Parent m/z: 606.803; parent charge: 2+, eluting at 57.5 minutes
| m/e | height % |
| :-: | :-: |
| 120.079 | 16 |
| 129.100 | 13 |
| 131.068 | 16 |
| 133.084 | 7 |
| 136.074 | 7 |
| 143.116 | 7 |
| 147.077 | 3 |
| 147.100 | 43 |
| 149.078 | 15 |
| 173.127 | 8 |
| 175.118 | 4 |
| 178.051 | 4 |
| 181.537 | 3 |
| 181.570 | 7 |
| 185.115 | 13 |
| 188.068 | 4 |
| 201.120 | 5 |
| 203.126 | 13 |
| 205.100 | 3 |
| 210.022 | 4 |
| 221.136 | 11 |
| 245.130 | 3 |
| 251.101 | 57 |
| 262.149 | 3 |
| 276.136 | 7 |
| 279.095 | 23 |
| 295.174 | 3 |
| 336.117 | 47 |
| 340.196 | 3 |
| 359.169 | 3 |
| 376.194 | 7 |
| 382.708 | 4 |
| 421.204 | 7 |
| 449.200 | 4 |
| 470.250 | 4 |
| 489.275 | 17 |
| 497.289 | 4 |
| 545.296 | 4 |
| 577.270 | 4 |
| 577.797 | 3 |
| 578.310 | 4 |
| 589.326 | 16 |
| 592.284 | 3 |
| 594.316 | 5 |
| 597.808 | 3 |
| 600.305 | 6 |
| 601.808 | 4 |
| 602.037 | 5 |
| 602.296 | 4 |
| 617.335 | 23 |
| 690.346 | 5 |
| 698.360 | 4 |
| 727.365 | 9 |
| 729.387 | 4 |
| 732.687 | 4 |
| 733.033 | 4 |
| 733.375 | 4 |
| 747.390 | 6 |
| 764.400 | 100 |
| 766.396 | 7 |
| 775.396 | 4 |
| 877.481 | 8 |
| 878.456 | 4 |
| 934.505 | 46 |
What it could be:
* DYGIFQINSR (99%)
Modified residues: none
Calculated mass: 1211.5935 Da
Matched intensity: 55%
Protein's organism: Homo sapiens
Assigned peaks: 175.118 (y1); 262.149 (y2); 376.194 (y3); 489.275 (y4); 617.335 (y5); 764.400 (y6); 382.708 (y6 2+); 877.481 (y7); 934.505 (y8); 279.095 (b2); 336.117 (b3); 449.200 (b4); 359.169 (y3-NH3); 600.305 (y5-NH3); 251.101 (a2); 421.204 (a4); 120.079 (F immonium); 136.074 (Y immonium)

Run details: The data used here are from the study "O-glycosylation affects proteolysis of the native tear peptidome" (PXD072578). Species: Homo sapiens. Conditions of this sample: material: tear fluid; extract: endogenous peptides (10 kDa filtrate). No protease was used to prepare these peptides. The fragmentation method was HCD, and the measurements were made on Orbitrap Eclipse.